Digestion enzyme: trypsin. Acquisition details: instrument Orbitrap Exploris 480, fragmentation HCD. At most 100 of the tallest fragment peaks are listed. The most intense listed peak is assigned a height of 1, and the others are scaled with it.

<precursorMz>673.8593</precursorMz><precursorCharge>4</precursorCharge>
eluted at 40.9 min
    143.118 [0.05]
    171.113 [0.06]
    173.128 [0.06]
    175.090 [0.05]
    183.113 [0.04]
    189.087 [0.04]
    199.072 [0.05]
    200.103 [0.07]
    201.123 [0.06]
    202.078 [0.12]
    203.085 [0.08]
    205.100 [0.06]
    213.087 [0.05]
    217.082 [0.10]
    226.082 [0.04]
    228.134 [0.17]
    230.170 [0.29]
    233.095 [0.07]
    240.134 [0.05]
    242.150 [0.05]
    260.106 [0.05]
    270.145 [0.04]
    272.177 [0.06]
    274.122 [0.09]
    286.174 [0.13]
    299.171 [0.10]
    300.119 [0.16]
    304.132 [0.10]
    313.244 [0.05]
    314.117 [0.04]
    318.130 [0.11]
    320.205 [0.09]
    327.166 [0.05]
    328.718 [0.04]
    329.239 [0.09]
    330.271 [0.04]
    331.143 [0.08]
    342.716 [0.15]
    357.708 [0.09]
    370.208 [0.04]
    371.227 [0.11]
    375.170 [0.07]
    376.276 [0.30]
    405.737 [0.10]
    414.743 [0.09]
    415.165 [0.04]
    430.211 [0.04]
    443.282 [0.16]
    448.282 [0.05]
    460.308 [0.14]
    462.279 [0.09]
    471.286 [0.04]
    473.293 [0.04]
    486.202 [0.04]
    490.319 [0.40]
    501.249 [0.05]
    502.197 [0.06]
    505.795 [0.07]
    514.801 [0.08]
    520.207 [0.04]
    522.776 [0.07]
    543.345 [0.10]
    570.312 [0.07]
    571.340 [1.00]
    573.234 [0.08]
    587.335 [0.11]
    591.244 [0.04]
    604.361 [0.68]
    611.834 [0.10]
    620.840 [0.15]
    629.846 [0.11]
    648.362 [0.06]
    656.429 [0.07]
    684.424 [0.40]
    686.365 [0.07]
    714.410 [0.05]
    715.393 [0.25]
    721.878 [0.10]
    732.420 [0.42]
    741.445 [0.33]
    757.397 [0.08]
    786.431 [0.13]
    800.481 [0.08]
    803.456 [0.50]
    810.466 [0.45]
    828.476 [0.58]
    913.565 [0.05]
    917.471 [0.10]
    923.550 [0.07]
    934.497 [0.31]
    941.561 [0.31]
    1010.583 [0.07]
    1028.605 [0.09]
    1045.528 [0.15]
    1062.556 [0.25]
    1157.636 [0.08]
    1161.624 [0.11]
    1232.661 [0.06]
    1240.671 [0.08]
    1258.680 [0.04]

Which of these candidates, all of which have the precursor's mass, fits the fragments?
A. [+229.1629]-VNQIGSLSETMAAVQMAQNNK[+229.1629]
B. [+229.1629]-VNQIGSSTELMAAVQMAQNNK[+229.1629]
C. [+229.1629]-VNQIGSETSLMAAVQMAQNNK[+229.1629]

Answer: A ([+229.1629]-VNQIGSLSETMAAVQMAQNNK[+229.1629]). Matches among the b and y ions: 18 for A, 16 for B and 16 for C.

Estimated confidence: firm
Peak identities: 143.118 -> internal-IG-CO | 171.113 -> internal-IG | 173.128 -> internal-SL-CO | 175.090 -> internal-MA-CO | 183.113 -> internal-SL-H2O | 189.087 -> internal-SE-CO | 199.072 -> internal-SE-H2O | 200.103 -> internal-AQ | 201.123 -> internal-SL | 203.085 -> internal-MA | 205.100 -> internal-TM-CO | 217.082 -> internal-SE | 228.134 -> internal-VQ | 230.170 -> tag ion | 233.095 -> internal-TM | 242.150 -> internal-QI | 260.106 -> internal-QM | 274.122 -> internal-MAA | 299.171 -> internal-QIG | 300.119 -> internal-SET-H2O | 304.132 -> internal-TMA | 318.130 -> internal-SET | 329.239 -> b1+ | 331.143 -> internal-QMA | 370.208 -> internal-AAVQ | 371.227 -> internal-IGSL | 375.170 -> internal-TMAA | 376.276 -> y1+ | 430.211 -> internal-AVQM | 443.282 -> b2+ | 473.293 -> y2-NH3+ | 490.319 -> y2+ | 543.345 -> a3+ | 571.340 -> b3+ | 587.335 -> y3-NH3+ | 604.361 -> y3+ | 656.429 -> a4+ | 684.424 -> b4+ | 714.410 -> y4-H2O+ | 715.393 -> y4-NH3+ | 732.420 -> y4+ | 741.445 -> b5+ | 786.431 -> y5-NH3+ | 800.481 -> a6+ | 803.456 -> y5+ | 810.466 -> b6-H2O+ | 828.476 -> b6+ | 913.565 -> a7+ | 917.471 -> y6-NH3+ | 923.550 -> b7-H2O+ | 934.497 -> y6+ | 941.561 -> b7+ | 1010.583 -> b8-H2O+ | 1045.528 -> y7-NH3+ | 1062.556 -> y7+ | 1157.636 -> b9+ | 1161.624 -> y8+ | 1232.661 -> y9+ | 1240.671 -> b10-H2O+ | 1258.680 -> b10+